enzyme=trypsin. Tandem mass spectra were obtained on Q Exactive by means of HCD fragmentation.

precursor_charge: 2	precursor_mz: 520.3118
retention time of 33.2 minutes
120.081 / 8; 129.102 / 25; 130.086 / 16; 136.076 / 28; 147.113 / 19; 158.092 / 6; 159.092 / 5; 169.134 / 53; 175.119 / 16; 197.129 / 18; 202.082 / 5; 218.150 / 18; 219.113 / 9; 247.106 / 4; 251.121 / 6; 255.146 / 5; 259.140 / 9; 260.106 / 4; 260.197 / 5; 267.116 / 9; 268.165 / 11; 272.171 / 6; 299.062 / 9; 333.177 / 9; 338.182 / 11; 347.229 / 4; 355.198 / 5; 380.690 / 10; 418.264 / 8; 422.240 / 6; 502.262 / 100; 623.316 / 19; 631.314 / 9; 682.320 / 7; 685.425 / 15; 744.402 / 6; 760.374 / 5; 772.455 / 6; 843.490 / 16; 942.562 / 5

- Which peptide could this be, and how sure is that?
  {"PVASPGIATVK": "very high"}

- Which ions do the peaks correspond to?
  y1-H2O at 129.102, y1-NH3 at 130.086, y1 at 147.113, a2 at 169.134, b2 at 197.129, b3 at 268.165, y3 at 347.229, b4 at 355.198, y4 at 418.264, y7 at 685.425, y8 at 772.455, y9 at 843.490, y10 at 942.562

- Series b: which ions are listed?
  b2, b3 and b4.

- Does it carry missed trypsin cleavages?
  No.